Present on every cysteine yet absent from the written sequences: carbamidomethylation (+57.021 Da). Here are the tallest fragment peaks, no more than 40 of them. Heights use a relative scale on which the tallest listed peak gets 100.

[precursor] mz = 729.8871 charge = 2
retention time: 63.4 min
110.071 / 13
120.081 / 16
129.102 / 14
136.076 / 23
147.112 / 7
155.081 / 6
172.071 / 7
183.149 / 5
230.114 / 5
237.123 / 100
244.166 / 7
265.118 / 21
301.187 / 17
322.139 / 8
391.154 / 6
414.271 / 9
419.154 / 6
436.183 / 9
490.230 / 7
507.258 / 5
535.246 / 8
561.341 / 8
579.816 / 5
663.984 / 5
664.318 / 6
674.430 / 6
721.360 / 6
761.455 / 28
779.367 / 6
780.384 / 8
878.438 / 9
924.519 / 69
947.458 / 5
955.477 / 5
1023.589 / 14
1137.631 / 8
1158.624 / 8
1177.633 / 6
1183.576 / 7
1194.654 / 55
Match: TYGNVYSLFLGPK
Confidence: 0.99
Alternative assignments: none found
Modifications: none
Chemical formula: C70H103N15O19
Mass error: +2.9 ppm
Matched intensity: 81%
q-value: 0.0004
Neutral mass: 1457.760 Da
Peaks accounted for:
* 120.081 = immonium F
* 129.102 = y1-H2O
* 136.076 = immonium Y
* 147.112 = y1
* 155.081 = GP internal
* 172.071 = GN internal
* 237.123 = a2
* 244.166 = y2
* 265.118 = b2
* 301.187 = y3
* 322.139 = b3
* 414.271 = y4
* 419.154 = b4-NH3
* 436.183 = b4
* 507.258 = a5
* 535.246 = b5
* 561.341 = y5
* 674.430 = y6
* 761.455 = y7
* 924.519 = y8
* 1023.589 = y9
* 1137.631 = y10
* 1177.633 = y11-NH3
* 1194.654 = y11

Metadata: The sample was obtained from Scophthalmus maximus. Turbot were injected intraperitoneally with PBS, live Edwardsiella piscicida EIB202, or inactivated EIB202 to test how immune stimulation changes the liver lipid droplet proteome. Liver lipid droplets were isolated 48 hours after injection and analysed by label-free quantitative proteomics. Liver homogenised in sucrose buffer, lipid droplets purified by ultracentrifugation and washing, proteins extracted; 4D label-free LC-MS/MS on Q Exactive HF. For digestion, trypsin was used. Spectra from Q Exactive HF, fragmentation method HCD.